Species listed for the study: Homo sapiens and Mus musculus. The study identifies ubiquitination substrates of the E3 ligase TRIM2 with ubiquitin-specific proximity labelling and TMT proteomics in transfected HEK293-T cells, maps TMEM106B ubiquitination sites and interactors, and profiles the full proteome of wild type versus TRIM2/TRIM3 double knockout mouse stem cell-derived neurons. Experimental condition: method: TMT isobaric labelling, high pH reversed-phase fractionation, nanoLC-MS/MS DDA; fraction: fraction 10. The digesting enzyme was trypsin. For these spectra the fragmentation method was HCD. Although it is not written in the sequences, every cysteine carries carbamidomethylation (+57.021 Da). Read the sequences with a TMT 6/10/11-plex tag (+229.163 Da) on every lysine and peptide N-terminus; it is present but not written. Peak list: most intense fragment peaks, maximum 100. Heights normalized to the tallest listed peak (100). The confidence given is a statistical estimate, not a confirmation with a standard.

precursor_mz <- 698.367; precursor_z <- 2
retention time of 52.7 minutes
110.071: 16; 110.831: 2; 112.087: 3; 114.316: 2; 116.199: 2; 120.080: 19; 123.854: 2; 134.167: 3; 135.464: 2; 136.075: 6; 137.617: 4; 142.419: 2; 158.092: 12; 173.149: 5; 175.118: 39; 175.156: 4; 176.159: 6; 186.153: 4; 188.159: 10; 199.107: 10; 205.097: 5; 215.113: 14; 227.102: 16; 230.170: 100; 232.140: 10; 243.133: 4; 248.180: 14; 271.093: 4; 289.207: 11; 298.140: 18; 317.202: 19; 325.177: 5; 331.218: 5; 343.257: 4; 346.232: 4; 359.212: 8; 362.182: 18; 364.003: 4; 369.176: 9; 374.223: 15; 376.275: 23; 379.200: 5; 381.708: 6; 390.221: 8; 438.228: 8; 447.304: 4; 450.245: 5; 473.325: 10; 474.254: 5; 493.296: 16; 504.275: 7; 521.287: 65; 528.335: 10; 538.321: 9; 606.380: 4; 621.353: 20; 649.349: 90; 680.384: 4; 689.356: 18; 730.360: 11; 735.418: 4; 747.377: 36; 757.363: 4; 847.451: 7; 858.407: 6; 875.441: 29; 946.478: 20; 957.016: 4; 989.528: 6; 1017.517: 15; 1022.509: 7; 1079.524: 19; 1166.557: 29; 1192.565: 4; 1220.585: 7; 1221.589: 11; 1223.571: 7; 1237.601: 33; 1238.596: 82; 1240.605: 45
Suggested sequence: SGFQPEAAFGR
ID confidence: very high
Mods: only the fixed ones
Chemical formula: C60[13C]4H95N16[15N]O18
Theoretical neutral mass: 1394.7146 Da
Matched intensity: 59%
Cleavages seen: 9 of 10
Protein match: Homeobox protein Hox-B4 (Hoxb4, P10284)
Location: 46-56
Cleavage: one end was not made by the enzyme
Residues whose order the peaks leave open: P5-E6
Fragment annotation: immonium R-NH3 = 112.087 | immonium F = 120.080 | y1-NH3 = 158.092 | y1 = 175.118 | internal PE-CO = 199.107 | internal GF = 205.097 | y2-NH3 = 215.113 | internal PE = 227.102 | whole tag = 230.170 | y2 = 232.140 | a1 = 289.207 | internal PEA = 298.140 | b1 = 317.202 | a2 = 346.232 | y3-NH3 = 362.182 | internal PEAA = 369.176 | b2 = 374.223 | y4 = 450.245 | a3 = 493.296 | b3 = 521.287 | a4 = 621.353 | b4 = 649.349 | parent-H2O^2 = 689.356 | y7 = 747.377 | a6 = 847.451 | b6 = 875.441 | b7 = 946.478 | a8 = 989.528 | b8 = 1017.517 | y9 = 1022.509 | y10 = 1079.524